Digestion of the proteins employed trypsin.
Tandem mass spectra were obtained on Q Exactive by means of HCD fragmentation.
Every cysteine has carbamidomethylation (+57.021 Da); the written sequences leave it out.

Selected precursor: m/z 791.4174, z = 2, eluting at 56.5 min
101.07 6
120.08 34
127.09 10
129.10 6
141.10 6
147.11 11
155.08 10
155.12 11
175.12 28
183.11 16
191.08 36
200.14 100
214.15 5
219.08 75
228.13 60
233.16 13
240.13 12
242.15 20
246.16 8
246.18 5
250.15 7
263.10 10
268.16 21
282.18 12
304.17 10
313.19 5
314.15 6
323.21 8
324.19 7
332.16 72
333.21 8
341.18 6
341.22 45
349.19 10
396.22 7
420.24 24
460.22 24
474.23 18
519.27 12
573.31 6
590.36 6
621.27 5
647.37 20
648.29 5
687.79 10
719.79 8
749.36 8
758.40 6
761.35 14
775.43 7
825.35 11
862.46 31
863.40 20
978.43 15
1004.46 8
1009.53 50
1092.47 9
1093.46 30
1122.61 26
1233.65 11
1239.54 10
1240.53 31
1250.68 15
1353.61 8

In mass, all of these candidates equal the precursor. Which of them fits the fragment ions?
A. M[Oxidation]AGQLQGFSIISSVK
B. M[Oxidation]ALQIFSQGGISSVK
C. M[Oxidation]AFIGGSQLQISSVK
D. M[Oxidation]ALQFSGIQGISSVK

Chosen: B (M[Oxidation]ALQIFSQGGISSVK). The matched b and y ions number 5 for A, 15 for B, 5 for C and 10 for D.

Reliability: very strong
Peak annotations: 147.11: y1 +K; 246.18: y2 +V; 333.21: y3 +S; 420.24: y4 +S; 647.37: y7 +GGI; 324.19: y7^2; 775.43: y8 +Q; 862.46: y9 +S; 1009.53: y10 +F; 1122.61: y11 +I; 1250.68: y12 +Q; 219.08: b2 +M[Oxidation]A; 332.16: b3 +L; 460.22: b4 +Q; 573.31: b5 +I; 129.10: y1-18; 758.40: y8-17; 1233.65: y12-17; 155.08: b2-64; 268.16: b3-64; 314.15: b3-18; 396.22: b4-64; 191.08: a2; 304.17: a3; 214.15: internal-LQ-28; 228.13: internal-GGI; 242.15: internal-LQ; 313.19: internal-ALQ; 101.07: imm(Q); 120.08: imm(F)